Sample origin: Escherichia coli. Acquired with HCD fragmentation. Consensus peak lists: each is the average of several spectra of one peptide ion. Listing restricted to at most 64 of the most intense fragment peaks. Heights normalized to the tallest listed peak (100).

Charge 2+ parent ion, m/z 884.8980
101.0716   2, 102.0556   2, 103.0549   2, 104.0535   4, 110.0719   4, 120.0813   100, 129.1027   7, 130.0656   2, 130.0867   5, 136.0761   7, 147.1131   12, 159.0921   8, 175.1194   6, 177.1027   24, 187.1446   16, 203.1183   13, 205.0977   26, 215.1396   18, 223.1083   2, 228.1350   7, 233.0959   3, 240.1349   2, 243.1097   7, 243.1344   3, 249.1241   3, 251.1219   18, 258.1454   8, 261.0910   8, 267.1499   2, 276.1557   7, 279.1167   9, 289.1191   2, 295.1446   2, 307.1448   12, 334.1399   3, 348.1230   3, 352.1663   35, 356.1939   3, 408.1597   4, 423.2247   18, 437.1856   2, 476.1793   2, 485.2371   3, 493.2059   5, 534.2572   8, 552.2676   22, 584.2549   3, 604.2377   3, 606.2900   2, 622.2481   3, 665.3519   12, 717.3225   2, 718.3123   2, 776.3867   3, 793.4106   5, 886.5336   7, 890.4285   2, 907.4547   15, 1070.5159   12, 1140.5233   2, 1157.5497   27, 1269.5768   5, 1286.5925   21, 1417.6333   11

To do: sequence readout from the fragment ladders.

The precursor at m/z 884.8980 with charge 2+ has a neutral mass of 1767.781 Da.

Stepping through the y ions from the C-terminus, beginning from water plus a proton (19.018):
y1 147.1131: +128.0953 = K
y2 276.1557: +129.0426 = E
y3 423.2247: +147.0690 = F
y4 552.2676: +129.0429 = E
y5 665.3519: +113.0843 = L/I
y6 793.4106: +128.0587 = Q
y7 907.4547: +114.0441 = N
y8 1070.5159: +163.0612 = Y
y9 1157.5497: +87.0338 = S
y10 1286.5925: +129.0428 = E
y11 1417.6333: +131.0408 = M
Remaining mass between the last y ion and MH+: 351.16 = a gap (residues unknown)

b-ion series, N-terminus onward, starting at 1.007 (a proton):
b2 205.0977: +204.0904 = a gap consistent with F + G
b3 352.1663: +147.0686 = F

Result: <204.0904>FMESYNQLEFEK, incomplete where a mass is shown. Each L may be isoleucine.

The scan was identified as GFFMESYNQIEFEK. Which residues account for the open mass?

204.0904: GF, 204.090 by calculation
Peptide mass: 1767.781 Da (calculated).

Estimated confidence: 99%
Labelled peaks:
y1	147.11
y2	276.16
y3	423.22
y4	552.27
y5	665.35
y6	793.41
y7	907.45
y8	1070.52
y9	1157.55
y10	1286.59
y11	1417.63
b2	205.10
b3	352.17
y1-18	129.10
y1-17	130.09
y2-18	258.15
y4-18	534.26
y6-17	776.39
y7-17	890.43
y9-17	1140.52
y10-17	1269.58
a2	177.10
int. IE-28	215.14
int. ME-28	233.10
int. NQ	243.11
int. IE	243.13
int. FM-28	251.12
int. ME	261.09
int. FF-28	267.15
int. FM	279.12
int. FF	295.14
int. MES	348.12
int. NQI	356.19
int. FME	408.16
int. NQIE	485.24
int. SYNQ	493.21
immonium Q	101.07
immonium E	102.06
immonium M	104.05
immonium F	120.08
immonium Y	136.08